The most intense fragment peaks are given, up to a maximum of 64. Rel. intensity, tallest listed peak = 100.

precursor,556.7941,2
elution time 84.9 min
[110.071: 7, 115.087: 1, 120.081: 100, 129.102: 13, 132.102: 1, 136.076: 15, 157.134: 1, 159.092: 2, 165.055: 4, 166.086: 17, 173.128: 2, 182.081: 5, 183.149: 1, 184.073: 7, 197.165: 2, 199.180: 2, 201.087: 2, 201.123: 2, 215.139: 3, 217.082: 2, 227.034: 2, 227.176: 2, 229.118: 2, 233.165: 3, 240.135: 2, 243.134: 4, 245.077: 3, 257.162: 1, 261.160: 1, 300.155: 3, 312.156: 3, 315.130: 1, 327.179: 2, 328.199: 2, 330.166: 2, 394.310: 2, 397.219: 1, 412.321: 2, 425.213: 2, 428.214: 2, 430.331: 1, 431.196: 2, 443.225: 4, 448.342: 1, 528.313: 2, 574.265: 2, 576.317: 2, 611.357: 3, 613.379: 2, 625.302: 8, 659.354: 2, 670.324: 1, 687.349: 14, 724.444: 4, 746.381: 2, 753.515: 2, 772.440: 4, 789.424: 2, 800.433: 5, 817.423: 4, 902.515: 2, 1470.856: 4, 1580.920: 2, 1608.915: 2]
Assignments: 166.086 -> y1 +F, 257.162 -> b2 +KQ, 328.199 -> b3 +A, 443.225 -> b4 +D, 687.349 -> b6 +IM, 800.433 -> b7 +I, 240.135 -> b2-17, 425.213 -> b4-18, 670.324 -> b6-17, 659.354 -> a6, 772.440 -> a7, 201.123 -> internal DI-28, 229.118 -> internal DI, 233.165 -> internal IF-28, 261.160 -> internal IF, 300.155 -> internal ADI, 315.130 -> internal QAD, 428.214 -> internal QADI, 431.196 -> internal ADIM, 120.081 -> imm F
Peptide call: KQADIMIFF
ID confidence: 0.99
Other contenders: none
PTMs: none
Elemental formula: C53H81N11O13S
Precursor mass error: +0.0 ppm
Backbone bonds with an ion: 6 of 8
Order not fixed by the main ion series: K1-Q2, I5-M6

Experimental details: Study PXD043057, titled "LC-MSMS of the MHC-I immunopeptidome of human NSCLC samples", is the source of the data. Sample organism: Homo sapiens. Keep in mind that nobody digested this sample with a protease before measuring it. Tandem mass spectra were obtained on orbitrap.